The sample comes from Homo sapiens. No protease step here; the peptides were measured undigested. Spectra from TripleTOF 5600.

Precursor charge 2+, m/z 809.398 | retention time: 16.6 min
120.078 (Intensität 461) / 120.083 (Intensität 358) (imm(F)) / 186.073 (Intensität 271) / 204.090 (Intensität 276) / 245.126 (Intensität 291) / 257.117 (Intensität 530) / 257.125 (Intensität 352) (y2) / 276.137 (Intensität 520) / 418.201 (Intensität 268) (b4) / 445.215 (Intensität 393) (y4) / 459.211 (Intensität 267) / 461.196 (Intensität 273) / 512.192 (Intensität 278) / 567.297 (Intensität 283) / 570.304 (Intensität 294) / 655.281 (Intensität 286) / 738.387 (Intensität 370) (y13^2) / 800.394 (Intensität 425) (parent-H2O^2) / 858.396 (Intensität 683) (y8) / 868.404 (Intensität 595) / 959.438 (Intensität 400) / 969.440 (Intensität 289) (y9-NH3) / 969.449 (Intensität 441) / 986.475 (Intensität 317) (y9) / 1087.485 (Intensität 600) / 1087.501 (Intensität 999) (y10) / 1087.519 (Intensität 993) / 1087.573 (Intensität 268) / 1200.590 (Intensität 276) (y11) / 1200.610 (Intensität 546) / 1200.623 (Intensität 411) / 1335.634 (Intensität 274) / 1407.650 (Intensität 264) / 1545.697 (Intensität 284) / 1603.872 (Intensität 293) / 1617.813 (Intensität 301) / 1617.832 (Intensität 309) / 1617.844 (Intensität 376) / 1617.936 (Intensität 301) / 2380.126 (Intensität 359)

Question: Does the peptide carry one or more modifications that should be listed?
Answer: No modifications to list.

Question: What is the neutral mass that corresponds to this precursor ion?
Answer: The value is 1616.781 Da, the product of (m/z − 1.00728) and 2.

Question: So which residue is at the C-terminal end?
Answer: T (threonine).

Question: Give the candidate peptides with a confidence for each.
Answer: AAFQLTQGDQLSTHT
How sure: 99%

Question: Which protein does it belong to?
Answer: Lymphotoxin-alpha (LTA, P01374), residues 171 to 185.

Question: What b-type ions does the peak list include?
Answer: b4.